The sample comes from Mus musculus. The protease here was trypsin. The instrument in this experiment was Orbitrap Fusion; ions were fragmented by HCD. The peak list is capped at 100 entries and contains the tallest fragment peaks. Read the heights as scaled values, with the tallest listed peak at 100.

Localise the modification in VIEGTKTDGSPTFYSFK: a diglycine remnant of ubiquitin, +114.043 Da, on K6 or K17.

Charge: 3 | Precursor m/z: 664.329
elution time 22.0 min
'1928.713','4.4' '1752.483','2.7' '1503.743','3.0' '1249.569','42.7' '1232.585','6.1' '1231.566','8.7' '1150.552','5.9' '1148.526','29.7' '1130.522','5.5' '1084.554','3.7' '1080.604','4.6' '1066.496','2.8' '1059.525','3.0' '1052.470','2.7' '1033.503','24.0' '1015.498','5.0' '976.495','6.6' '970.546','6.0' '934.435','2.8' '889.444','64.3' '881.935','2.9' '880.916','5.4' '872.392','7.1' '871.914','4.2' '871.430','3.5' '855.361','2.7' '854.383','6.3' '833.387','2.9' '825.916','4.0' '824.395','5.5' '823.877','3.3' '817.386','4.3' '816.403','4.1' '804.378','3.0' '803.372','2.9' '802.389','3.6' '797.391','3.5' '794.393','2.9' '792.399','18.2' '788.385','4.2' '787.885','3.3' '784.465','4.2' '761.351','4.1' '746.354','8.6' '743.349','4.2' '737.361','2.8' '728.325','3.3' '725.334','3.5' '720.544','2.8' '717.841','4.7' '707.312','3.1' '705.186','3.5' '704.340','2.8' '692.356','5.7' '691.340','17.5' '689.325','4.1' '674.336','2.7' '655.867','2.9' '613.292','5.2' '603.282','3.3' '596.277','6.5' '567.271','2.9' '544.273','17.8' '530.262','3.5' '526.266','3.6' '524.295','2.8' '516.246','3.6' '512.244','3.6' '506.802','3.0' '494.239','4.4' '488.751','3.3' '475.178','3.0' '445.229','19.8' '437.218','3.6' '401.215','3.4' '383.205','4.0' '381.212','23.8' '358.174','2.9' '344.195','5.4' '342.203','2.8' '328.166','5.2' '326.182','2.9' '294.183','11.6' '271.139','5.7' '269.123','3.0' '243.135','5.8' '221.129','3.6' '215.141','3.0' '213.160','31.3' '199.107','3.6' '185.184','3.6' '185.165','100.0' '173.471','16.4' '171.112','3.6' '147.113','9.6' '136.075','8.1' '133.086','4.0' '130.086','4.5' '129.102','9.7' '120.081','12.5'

Evidence: y7 at 889.444, y10 at 1148.526 and y11 at 1249.569. Fits K6. Does not fit K17. The modification is placed on K6, which gives VIEGTK[+114.0429]TDGSPTFYSFK.

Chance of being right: 99%
Assignments:
- 120.08: immonium F
- 129.10: y1-18
- 130.09: y1-17
- 136.08: immonium Y
- 147.11: y1
- 171.11: int(PT-28)
- 185.17: a2
- 199.11: int(PT)
- 213.16: b2
- 215.14: int(IE-28)
- 243.14: int(IE)
- 294.18: y2
- 326.18: int(TK[+114.0429]-18)
- 342.20: b3
- 344.20: int(TK[+114.0429])
- 381.21: y3
- 383.21: int(GTK[+114.0429]-18)
- 401.22: int(GTK[+114.0429])
- 445.23: y7(2+)
- 488.75: y8(2+)
- 526.27: y4-18
- 544.27: y4
- 691.34: y5
- 737.36: y12-18(2+)
- 746.35: y12(2+)
- 787.89: y13-18(2+)
- 788.39: y13-17(2+)
- 792.40: y6
- 816.40: y14-18(2+)
- 871.43: y7-18
- 880.92: y15-18(2+)
- 889.44: y7
- 976.50: y8
- 1015.50: b9
- 1033.50: y9
- 1130.52: y10-18
- 1148.53: y10
- 1231.57: y11-18
- 1249.57: y11